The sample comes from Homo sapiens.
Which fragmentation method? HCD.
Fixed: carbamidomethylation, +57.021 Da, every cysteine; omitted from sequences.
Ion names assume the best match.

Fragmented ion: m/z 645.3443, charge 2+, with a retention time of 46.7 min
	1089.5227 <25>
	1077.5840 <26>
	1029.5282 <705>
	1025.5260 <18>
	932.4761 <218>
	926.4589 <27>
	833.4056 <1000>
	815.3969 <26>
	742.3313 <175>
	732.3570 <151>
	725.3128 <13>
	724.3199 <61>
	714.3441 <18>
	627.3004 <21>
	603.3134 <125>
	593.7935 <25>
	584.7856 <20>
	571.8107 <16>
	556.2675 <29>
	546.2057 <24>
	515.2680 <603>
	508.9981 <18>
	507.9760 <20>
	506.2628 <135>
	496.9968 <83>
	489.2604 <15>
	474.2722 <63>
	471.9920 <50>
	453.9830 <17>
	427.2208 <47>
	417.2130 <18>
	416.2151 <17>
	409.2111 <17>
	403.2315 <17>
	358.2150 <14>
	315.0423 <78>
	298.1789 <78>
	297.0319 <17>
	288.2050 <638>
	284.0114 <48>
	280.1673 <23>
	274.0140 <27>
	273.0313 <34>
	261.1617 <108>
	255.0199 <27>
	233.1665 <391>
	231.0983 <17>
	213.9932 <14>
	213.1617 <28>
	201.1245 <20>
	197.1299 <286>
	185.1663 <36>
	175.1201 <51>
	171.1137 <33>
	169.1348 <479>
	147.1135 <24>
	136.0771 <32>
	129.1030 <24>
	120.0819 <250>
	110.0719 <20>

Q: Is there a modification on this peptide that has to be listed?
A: None.

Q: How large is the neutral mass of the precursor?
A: Computed: 1288.674 Da. Method: (m/z − 1.00728) × 2.

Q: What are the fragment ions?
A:
* 120.08 = F immonium
* 169.13 = PV-28 internal
* 175.12 = y1
* 197.13 = PV internal
* 201.12 = VT internal
* 231.10 = TE internal
* 233.17 = a2
* 261.16 = b2
* 280.17 = PVT-18 internal
* 288.21 = y2
* 298.18 = PVT internal
* 358.22 = b3
* 403.23 = y3
* 427.22 = PVTE internal
* 474.27 = y4
* 506.26 = y9-18^2+
* 515.27 = y9^2+
* 556.27 = PVTEE internal
* 571.81 = y10^2+
* 603.31 = y5
* 627.30 = PVTEEA internal
* 714.34 = y6-18
* 732.36 = y6
* 815.40 = y7-18
* 833.41 = y7
* 932.48 = y8
* 1029.53 = y9

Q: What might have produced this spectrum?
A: FLPVTEEADIR, firm, 99%

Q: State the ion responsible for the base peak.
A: m/z 833.4056 represents y7, namely the last 7 residues (TEEADIR), charge 1+.

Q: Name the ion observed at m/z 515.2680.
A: The ion observed at m/z 515.2680 is y9^2+. It represents the last 9 residues (PVTEEADIR), charge 2+.

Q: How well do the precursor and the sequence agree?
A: A theoretical m/z of 645.3404 puts the error at +6.0 ppm.

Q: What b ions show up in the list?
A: b2 and b3.